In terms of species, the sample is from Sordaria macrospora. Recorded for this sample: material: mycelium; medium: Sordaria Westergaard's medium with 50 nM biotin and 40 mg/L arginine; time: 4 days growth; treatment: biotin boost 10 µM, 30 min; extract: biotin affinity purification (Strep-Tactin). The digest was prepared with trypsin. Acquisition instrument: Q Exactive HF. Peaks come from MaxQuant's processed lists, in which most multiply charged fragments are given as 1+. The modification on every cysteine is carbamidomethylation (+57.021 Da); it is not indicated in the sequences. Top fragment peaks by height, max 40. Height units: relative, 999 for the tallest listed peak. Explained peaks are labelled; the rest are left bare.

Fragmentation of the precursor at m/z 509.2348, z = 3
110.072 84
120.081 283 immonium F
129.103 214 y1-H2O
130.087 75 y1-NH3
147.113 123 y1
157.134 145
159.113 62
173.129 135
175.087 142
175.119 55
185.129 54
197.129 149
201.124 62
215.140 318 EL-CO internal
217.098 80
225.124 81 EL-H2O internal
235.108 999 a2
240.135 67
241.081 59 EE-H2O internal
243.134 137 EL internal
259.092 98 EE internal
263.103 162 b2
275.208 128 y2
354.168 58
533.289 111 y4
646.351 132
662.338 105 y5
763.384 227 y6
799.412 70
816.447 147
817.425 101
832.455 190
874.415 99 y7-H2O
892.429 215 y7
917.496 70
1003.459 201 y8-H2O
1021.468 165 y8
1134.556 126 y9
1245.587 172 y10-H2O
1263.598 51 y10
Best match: DFELEETEEEKK
Confidence: confident, 99%
Mods: none
Chemical formula: C65H100N14O28
Error: -0.4 ppm
From protein: Histidine kinase/HSP90-like ATPase domain-containing protein (SMACR_04445, A0A8S8ZWW4)
Position in protein: 526-537
Organism: Sordaria macrospora
Precursor neutral mass: 1524.683 Da